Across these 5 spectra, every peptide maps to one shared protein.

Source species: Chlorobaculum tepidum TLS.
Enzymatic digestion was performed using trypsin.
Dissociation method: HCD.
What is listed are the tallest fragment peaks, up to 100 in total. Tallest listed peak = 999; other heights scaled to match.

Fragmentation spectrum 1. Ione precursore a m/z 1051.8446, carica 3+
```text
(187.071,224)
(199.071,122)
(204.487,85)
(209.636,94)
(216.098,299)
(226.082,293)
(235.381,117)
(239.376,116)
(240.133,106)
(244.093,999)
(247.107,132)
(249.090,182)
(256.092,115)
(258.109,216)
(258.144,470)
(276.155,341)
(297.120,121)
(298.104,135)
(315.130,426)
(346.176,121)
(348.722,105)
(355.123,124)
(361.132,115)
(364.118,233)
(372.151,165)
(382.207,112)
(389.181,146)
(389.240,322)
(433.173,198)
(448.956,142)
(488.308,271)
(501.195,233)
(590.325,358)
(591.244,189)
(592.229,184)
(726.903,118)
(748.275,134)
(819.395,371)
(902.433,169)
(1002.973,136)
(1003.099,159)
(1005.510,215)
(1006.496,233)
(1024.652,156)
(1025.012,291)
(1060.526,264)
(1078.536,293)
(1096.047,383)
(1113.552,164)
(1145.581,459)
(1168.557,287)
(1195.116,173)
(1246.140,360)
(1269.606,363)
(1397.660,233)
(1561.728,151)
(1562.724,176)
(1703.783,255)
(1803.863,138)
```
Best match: NEAGEYTVVAAGPTTSIREEPYQSDVIEK
Est. probability: 99%
Ion assignments:
- y2 +EK, 276.155
- y3 +I, 389.240
- y4 +V, 488.308
- y9, 1078.536
- y18++, 1025.012
- y19++ +A, 1060.526
- y20++ +A, 1096.047
- y21++ +V, 1145.581
- y22++ +V, 1195.116
- b2 +NE, 244.093
- b3 +A, 315.130
- b4 +G, 372.151
- b5 +E, 501.195
- b22++, 1168.557
- y2-H2O, 258.144
- b2-H2O, 226.082
- b3-H2O, 297.120
- b3-NH3, 298.104
- b4-NH3, 355.123
- b7-NH3, 748.275
- a2, 216.098
- internal GE, 187.071
- internal EAG, 258.109
- internal PYQ, 389.181
- internal PYQSD, 591.244
Probable second peptide in the scan: TM(ox)DLDLQTYSVGGDSTINR, 2+, precursor 1051.49. Ions: b2 249.090, b3 364.118, y5 590.325, b5 592.229, y8 819.395, y12 1269.606, y13 1397.660

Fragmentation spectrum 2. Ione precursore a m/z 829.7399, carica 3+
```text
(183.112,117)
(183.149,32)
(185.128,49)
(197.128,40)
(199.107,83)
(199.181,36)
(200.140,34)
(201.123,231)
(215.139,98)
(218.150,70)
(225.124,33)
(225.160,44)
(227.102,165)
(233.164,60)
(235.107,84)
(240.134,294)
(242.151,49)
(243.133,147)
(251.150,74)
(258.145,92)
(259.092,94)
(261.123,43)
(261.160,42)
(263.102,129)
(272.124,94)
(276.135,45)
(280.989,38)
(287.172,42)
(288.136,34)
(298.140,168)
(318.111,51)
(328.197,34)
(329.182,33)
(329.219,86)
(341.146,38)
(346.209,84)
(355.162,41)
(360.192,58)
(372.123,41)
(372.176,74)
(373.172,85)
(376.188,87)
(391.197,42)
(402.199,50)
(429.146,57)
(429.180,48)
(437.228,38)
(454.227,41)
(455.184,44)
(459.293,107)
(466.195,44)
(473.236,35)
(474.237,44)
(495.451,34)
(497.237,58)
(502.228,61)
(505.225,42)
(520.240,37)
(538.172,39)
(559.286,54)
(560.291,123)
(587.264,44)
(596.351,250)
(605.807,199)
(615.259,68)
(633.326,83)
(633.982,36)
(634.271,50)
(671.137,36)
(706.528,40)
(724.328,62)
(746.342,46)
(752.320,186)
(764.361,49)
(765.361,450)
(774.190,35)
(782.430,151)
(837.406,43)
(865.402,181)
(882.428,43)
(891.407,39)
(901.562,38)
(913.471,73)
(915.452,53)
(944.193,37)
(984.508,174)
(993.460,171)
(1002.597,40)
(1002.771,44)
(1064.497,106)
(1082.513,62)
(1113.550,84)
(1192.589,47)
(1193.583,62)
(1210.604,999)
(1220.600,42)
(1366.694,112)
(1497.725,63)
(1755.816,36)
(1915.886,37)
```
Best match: VTGVDFLEEMGVPEAMWHLQAK
Est. probability: 99%
Ion assignments:
- y2 +AK, 218.150
- y3 +Q, 346.209
- y4 +L, 459.293
- y5 +H, 596.351
- y6 +W, 782.430
- y7 +M, 913.471
- y8 +A, 984.508
- y9 +E, 1113.550
- y10 +P, 1210.604
- y10++, 605.807
- y12 +GV, 1366.694
- y13 +M, 1497.725
- y15 +EE, 1755.816
- b2 +VT, 201.123
- b3 +G, 258.145
- y2-H2O, 200.140
- y3-H2O, 328.197
- y3-NH3, 329.182
- y10-H2O, 1192.589
- y10-NH3, 1193.583
- b2-H2O, 183.112
- b3-H2O, 240.134
- b5-H2O, 454.227
- internal GVD, 272.124
- internal MGV, 288.136
- internal PEA, 298.140
- internal EMG, 318.111
- internal LEE, 372.176
- internal TGVD, 373.172
- internal DFL, 376.188
- internal PEAM, 429.180
- internal WHL, 437.228
- internal MWH, 455.184
- internal DFLE, 505.225
- internal PEAMW, 615.259
- internal PEAMWH, 752.320

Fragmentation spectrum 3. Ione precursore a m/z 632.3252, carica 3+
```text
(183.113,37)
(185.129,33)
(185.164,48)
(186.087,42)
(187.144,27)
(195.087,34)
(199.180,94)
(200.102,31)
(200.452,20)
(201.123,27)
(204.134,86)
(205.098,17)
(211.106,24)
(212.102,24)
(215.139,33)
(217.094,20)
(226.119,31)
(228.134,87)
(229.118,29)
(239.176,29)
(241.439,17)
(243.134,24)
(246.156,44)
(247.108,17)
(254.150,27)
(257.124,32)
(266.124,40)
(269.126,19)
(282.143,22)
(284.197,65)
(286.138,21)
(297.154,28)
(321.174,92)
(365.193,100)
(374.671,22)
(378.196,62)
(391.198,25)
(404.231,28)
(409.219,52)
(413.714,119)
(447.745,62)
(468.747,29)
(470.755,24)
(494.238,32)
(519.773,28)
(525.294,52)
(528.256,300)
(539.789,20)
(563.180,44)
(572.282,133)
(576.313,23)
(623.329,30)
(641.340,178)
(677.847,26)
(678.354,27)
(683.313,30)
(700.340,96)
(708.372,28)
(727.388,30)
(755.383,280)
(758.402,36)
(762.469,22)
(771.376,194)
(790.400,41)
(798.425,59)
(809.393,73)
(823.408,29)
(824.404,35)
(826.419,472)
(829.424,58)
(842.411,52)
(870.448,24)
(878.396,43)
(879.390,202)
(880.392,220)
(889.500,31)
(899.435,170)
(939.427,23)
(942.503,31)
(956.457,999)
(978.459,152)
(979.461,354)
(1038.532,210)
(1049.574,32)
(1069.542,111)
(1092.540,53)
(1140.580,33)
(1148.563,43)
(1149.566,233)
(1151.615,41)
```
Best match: HGAVYLNAIGGAAQYYAR
Est. probability: 99%
Ion assignments:
- y2 +AR, 246.156
- y3 +Y, 409.219
- y4 +Y, 572.282
- y5 +Q, 700.340
- y6 +A, 771.376
- y7 +A, 842.411
- y8 +G, 899.435
- y9 +G, 956.457
- y10 +I, 1069.542
- y11 +A, 1140.580
- b2 +HG, 195.087
- b3 +A, 266.124
- b4 +V, 365.193
- b5 +Y, 528.256
- b6 +L, 641.340
- b6++, 321.174
- b7 +N, 755.383
- b7++, 378.196
- b8 +A, 826.419
- b8++, 413.714
- y5-NH3, 683.313
- y9-NH3, 939.427
- b6-H2O, 623.329
- b8-NH3, 809.393
- a7, 727.388
- a8, 798.425
- internal AI, 185.129
- internal NA, 186.087
- internal AQ, 200.102
- internal LN, 228.134
- internal GGAA, 257.124
- internal YLN, 391.198

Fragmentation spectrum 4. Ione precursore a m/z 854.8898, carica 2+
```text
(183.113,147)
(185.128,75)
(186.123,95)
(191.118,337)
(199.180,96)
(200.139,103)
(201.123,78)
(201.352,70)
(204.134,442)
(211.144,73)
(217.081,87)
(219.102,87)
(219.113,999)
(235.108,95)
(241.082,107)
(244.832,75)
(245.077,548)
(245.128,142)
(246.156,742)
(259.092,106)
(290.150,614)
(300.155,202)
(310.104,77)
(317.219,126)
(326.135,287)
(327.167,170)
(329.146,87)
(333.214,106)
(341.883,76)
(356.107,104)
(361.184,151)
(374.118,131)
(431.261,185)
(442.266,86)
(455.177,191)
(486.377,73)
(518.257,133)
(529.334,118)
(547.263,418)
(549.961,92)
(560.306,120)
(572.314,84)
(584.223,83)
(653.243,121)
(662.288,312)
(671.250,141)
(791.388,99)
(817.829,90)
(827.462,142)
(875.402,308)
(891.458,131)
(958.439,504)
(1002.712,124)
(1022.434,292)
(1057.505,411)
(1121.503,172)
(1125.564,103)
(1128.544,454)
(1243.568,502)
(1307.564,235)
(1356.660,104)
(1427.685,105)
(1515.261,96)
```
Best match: (pyro)-QVDEESFAM(ox)LENIGK
Est. probability: 99%
Ion assignments:
- y2 +GK, 204.134
- y3 +I, 317.219
- y4 +N, 431.261
- y5 +E, 560.306
- y8 +AM(ox)L, 891.458
- y10 +SF, 1125.564
- b3 +(pyro)-QVD, 326.135
- b4 +E, 455.177
- b5 +E, 584.223
- b6 +S, 671.250
- y2-H2O, 186.123
- y8-CH4SO, 827.462
- b6-H2O, 653.243
- a2, 183.113
Probable second peptide in the scan: FAALDAVM(ox)NVDWDAR, 2+, precursor 855.40. Ions: b2 219.113, y2 246.156, b3 290.150, y3 361.184, b5 518.257, y4 547.263, y5 662.288, y7 875.402, y8 1022.434, y9 1121.503, y11 1307.564

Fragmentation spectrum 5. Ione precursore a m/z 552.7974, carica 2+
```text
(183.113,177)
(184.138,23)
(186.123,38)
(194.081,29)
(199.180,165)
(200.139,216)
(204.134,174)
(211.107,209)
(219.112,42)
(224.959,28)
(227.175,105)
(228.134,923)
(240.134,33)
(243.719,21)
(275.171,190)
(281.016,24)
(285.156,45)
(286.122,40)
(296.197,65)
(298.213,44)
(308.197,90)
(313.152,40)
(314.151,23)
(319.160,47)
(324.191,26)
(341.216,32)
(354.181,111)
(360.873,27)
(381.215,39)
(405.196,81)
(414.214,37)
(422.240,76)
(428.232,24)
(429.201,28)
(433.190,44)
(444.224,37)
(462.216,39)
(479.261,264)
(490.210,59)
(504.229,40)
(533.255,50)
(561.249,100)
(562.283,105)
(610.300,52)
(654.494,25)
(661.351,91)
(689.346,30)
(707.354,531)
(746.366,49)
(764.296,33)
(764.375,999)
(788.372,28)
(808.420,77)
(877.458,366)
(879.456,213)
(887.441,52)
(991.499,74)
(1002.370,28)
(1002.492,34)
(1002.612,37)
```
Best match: LNIGPMGFAGK
Est. probability: 99%
Ion assignments:
- y2 +GK, 204.134
- y3 +A, 275.171
- y4 +F, 422.240
- y5 +G, 479.261
- y5++, 240.134
- y6 +M, 610.300
- y7 +P, 707.354
- y7++, 354.181
- y8 +G, 764.375
- y9 +I, 877.458
- y10 +N, 991.499
- b2 +LN, 228.134
- b3 +I, 341.216
- y2-H2O, 186.123
- b2-NH3, 211.107
- b3-NH3, 324.191
- b4-NH3, 381.215
- a2, 200.139
- internal FA, 219.112
- internal NIG, 285.156
- internal GPM, 286.122
- internal PMGF, 433.190
- internal PMGFA, 504.229
- internal PMGFAG, 561.249
Probable second peptide in the scan: LLAFVGSVDGK, 2+, precursor 553.32. Ions: b2 227.175, b3 298.213, y3 319.160, y6 562.283, y7 661.351, y8 808.420, y9 879.456

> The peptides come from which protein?
Fumarate hydratase class I (fumA, Q8KE57).

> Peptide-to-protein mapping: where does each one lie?
LNIGPMGFAGK (231-241), NEAGEYTVVAAGPTTSIREEPYQSDVIEK (374-402), HGAVYLNAIGGAAQYYAR (425-442), VTGVDFLEEMGVPEAMWHLQAK (447-468), QVDEESFAMLENIGK (486-500).

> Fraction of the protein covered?
Coverage: 95 of 503 residues, 19%.